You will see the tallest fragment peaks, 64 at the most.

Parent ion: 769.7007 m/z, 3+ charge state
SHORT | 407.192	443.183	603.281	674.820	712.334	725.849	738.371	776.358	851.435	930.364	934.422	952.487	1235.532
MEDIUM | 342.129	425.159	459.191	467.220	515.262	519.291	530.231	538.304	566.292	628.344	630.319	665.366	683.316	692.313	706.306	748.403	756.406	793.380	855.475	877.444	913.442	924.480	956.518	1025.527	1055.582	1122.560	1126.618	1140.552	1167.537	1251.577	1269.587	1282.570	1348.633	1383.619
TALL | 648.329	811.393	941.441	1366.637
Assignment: PPTGNVVM(ox)EPEDTLYEGSISR
Confidence: 0.99
Molecular formula: C98H155N25O37S | From protein: Uncharacterized protein At2g34460, chloroplastic (At2g34460, Q8H124) | Neutral mass: 2306.080 Da | Termini: one end was not made by the enzyme | Residues whose order the peaks leave open: P1-N5, M8-E9, G17-R21
Annotated peaks: 342.129: internal PED, 467.220: b5, 519.291: y5, 566.292: b6, 630.319: y6-18, 648.329: y6, 665.366: b7, 674.820: y12-18(2+), 748.403: b8-64, 793.380: y7-18, 811.393: y7, 877.444: b9-64, 913.442: a9, 924.480: y8, 941.441: b9, 1025.527: y9, 1122.560: y10-18, 1140.552: y10, 1167.537: b11, 1251.577: y11-18, 1269.587: y11, 1282.570: b12, 1348.633: y12-18, 1366.637: y12, 1383.619: b13

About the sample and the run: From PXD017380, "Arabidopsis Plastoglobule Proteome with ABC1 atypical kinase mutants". The sample was obtained from Arabidopsis thaliana. Sample conditions: strain: Col-0; time: 2.5 weeks growth; medium: soil, 16 hour photoperiod. Proteolysis: trypsin. Instrument = Q Exactive.